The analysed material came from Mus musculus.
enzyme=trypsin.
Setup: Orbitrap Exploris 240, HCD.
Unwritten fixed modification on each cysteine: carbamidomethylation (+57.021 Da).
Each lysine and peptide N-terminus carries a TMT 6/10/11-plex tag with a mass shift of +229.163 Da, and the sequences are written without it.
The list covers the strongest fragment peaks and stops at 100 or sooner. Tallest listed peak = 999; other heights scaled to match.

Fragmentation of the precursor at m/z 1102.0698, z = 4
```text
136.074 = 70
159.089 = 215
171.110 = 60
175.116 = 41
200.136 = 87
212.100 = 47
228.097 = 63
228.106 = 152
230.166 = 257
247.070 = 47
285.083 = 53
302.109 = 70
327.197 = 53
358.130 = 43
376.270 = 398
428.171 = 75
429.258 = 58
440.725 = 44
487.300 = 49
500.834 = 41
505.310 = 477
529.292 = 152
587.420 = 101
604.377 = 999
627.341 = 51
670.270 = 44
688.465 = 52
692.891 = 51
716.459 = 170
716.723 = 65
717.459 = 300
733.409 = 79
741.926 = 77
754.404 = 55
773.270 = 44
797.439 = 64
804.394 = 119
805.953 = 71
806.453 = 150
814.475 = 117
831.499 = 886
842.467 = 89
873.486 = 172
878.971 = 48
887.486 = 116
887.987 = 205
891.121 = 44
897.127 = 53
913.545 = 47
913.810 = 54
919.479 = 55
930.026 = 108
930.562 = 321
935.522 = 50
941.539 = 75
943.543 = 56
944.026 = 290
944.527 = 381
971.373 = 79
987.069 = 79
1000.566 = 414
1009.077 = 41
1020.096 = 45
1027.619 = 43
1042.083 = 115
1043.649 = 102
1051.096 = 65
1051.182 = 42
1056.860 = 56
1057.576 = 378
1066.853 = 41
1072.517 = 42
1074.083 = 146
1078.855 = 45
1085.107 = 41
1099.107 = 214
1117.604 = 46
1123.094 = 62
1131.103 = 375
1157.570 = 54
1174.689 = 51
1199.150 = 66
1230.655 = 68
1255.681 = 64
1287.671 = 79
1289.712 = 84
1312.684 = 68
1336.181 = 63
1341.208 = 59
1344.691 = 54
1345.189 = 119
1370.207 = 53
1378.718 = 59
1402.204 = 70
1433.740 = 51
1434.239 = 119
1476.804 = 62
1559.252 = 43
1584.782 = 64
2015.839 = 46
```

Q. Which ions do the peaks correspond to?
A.
m/z 376.27: y1 +K
m/z 505.31: y2 +E
m/z 604.38: y3 +V
m/z 717.46: y4 +I
m/z 831.50: y5 +N
m/z 930.56: y6 +V
m/z 1043.65: y7 +L
m/z 1174.69: y8 +M
m/z 1289.71: y9 +D
m/z 587.42: b1 +K
m/z 716.46: b2 +E
m/z 1057.58: b5 +PED
m/z 529.29: b5^2+
m/z 741.93: b9^2+
m/z 805.95: b10^2+ +Q
m/z 887.49: b11^2+ +Y
m/z 944.03: b12^2+ +L
m/z 1000.57: b13^2+ +L
m/z 1074.08: b14^2+ +M[+15.9949]
m/z 1131.10: b15^2+ +N
m/z 754.40: b15^3+
m/z 1344.69: b19^2+
m/z 487.30: y2-H2O
m/z 814.48: y5-NH3
m/z 913.55: y6-NH3
m/z 627.34: b7-NH3^2+
m/z 733.41: b9-NH3^2+
m/z 797.44: b10-NH3^2+
m/z 878.97: b11-NH3^2+
m/z 1336.18: b19-NH3^2+
m/z 688.47: a2
m/z 212.10: internal-NP
m/z 247.07: internal-DM
m/z 302.11: internal-WD
m/z 327.20: internal-LVN
m/z 358.13: internal-DGGQ
m/z 428.17: internal-PTND
m/z 136.07: imm. Y
m/z 159.09: imm. W
m/z 230.17: whole tag
m/z 887.99: b11^2+ isotope
m/z 944.53: b12^2+ isotope
m/z 1345.19: b19^2+ isotope

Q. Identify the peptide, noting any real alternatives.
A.
1. KEPEDGRLVQYLLM[+15.9949]NPTNDGGQWDMLVNIVEK (confidence 99%)

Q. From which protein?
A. Bleomycin hydrolase (Blmh, Q8R016), residues 125 to 156.

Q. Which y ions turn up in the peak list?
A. y1, y2, y3, y4, y5, y6, y7, y8 and y9.